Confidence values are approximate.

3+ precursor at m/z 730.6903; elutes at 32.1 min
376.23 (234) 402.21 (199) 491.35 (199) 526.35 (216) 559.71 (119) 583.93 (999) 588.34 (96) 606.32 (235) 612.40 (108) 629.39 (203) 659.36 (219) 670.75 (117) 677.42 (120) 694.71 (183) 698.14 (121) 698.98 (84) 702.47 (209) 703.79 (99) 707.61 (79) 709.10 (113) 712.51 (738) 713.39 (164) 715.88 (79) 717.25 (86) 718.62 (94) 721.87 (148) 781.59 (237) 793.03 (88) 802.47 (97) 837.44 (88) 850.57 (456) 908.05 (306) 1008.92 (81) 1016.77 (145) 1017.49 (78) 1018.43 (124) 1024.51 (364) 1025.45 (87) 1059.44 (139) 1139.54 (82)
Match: [TMT6plex]-RENPPVEDSSDEDDK[TMT6plex]
Estimated confidence: almost certain
Formula: C84[13C]8H146N22[15N]2O37
Monoisotopic mass: 2189.0490 Da
Error: +0.0 ppm
Cleavages seen: 7 of 14
Protein match: Dolichyl-diphosphooligosaccharide--protein glycosyltransferase subunit STT3B (Stt3b, Q3TDQ1)
Position in protein: 487-501
Species: Mus musculus
Precursor neutral mass: 2189.049 Da
Order taken from the database: R1-N3, P4-E7, D11-E12
Marked peaks: 376.23 y(1), 491.35 y(2), 526.35 b(7)++, 583.93 b(8)++, 588.34 y(3)-H2O, 606.32 y(3), 612.40 b(3)-NH3, 629.39 b(3), 670.75 b(10)++, 781.59 y(12)++, 793.03 b(12)++, 850.57 b(13)++ or y(5), 908.05 b(14)++, 1024.51 y(7), 1025.45 y(7) isotope, 1139.54 y(8)

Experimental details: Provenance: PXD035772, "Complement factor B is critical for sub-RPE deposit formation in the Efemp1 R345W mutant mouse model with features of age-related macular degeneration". Sample source (organism): Mus musculus. Digested with trypsin. Spectra were recorded on Orbitrap Fusion Lumos using CID fragmentation. MS2 resolution: low (0.5 m/z tolerance).